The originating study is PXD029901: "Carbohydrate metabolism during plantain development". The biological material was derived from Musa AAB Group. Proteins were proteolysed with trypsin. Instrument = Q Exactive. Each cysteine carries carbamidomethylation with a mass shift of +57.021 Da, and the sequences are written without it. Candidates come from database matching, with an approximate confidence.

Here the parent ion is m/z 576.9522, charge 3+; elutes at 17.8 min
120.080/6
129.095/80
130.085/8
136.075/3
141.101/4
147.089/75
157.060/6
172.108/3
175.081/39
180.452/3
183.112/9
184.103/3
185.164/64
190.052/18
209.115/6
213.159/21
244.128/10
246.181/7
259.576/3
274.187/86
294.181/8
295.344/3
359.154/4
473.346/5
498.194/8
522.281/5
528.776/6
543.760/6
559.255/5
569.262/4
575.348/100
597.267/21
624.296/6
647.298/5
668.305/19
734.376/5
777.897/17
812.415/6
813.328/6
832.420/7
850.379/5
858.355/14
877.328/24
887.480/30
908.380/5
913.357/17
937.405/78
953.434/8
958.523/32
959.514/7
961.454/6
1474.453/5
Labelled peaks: 246.181: y2, 473.346: y4, 887.480: y8, 958.523: y9, 734.376: y14^2+, 777.897: y15^2+, 130.085: y1-17, 157.060: b2-18
Ranking:
- SSSGDTHVAPSDDKVVK, probability 0.90
PTMs: none
Theoretical neutral mass: 1727.8326 Da
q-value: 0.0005
Measured neutral mass: 1727.835 Da
Order taken from the database: G4-V8, P10-D13, K14-V15, V16-K17